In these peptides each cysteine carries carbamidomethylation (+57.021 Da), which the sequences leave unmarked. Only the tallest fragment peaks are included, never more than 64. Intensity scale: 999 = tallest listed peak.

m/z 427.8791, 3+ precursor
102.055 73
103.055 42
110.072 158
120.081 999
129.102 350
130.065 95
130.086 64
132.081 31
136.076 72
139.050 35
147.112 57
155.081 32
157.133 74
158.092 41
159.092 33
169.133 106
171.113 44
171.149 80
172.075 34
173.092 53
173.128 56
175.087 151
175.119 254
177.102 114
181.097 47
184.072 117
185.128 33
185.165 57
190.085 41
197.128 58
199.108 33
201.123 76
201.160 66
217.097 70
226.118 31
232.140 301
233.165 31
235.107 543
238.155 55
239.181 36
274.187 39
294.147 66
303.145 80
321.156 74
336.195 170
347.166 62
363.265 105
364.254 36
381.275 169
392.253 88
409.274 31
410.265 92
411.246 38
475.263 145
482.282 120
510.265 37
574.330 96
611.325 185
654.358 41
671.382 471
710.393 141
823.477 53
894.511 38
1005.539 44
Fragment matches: y1 +R = 175.119 | y2 +G = 232.140 | y3 +D = 347.166 | y4 +K = 475.263 | y5 +V = 574.330 | y6 +P = 671.382 | y6 2+ = 336.195 | y10 2+ = 510.265 | y1-NH3 = 158.092 | y6-NH3 = 654.358 | a2 = 235.107 | internal PV-CO = 169.133 | internal PV = 197.128 | F immonium = 120.081
Candidates:
1. DFGSGFPVKDGR (99%)
Modifications: none; Theoretical neutral mass: 1280.6149 Da; Precursor error: +0.4 ppm; Species: Homo sapiens; Neutral mass: 1280.615 Da; Order not fixed by the main ion series: D1-F2, G3-F6

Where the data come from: The origin of the sample is Homo sapiens. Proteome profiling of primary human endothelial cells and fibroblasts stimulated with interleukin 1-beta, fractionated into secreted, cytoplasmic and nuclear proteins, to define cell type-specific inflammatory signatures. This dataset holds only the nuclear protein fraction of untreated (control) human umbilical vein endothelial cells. Sample conditions: strain: primary human umbilical vein endothelial cells (HUVEC); material: cells; extract: nuclear protein fraction; treatment: untreated control; method: Q Exactive, data-dependent label-free. The protease used was trypsin. Frag. method: HCD.